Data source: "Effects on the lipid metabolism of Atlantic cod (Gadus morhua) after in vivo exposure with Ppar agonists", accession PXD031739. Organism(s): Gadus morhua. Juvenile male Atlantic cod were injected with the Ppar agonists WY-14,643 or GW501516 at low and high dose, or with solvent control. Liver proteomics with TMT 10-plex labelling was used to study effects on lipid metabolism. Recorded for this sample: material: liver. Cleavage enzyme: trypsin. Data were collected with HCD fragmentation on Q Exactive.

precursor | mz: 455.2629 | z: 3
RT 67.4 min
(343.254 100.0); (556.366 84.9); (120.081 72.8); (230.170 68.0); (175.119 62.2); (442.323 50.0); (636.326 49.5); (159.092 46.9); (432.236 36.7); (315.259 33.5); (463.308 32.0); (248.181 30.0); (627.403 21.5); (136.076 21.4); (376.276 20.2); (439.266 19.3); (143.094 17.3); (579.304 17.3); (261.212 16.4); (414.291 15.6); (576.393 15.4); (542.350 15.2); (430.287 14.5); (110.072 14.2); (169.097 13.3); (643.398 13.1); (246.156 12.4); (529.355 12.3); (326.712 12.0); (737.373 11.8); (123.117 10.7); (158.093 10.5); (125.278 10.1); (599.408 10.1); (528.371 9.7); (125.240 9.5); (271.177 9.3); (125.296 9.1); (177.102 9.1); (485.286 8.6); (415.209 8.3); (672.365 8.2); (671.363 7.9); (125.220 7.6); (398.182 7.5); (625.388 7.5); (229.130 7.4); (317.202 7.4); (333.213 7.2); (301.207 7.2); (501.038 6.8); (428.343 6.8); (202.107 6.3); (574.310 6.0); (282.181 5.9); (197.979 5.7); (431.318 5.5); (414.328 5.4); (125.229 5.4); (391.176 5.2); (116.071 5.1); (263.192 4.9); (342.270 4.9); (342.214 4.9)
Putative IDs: {"[TMT6plex]-IVNATGFWAR": "confident, 99%"}
Modified residues: a TMT 6/10/11-plex tag on the N-terminus; Formula: C61[13C]4H99N16[15N]O15; Calculated monoisotopic mass: 1362.7611 Da; Protein match: Dimethylglycine dehydrogenase (DMGDH, A0A8C5A398); Location: 248-257; Taxon: Gadus morhua; Residues whose order the peaks leave open: none
Fragment assignments:
* 120.081 = imm. F
* 158.093 = y1-NH3
* 159.092 = imm. W
* 175.119 = y1
* 229.130 = y2-NH3
* 230.170 = tag ion
* 246.156 = y2
* 315.259 = a1
* 343.254 = b1
* 391.176 = int. GFW
* 414.328 = a2
* 415.209 = y3-NH3
* 432.236 = y3
* 442.323 = b2
* 528.371 = a3
* 556.366 = b3
* 579.304 = y4
* 599.408 = a4
* 627.403 = b4
* 636.326 = y5
* 737.373 = y6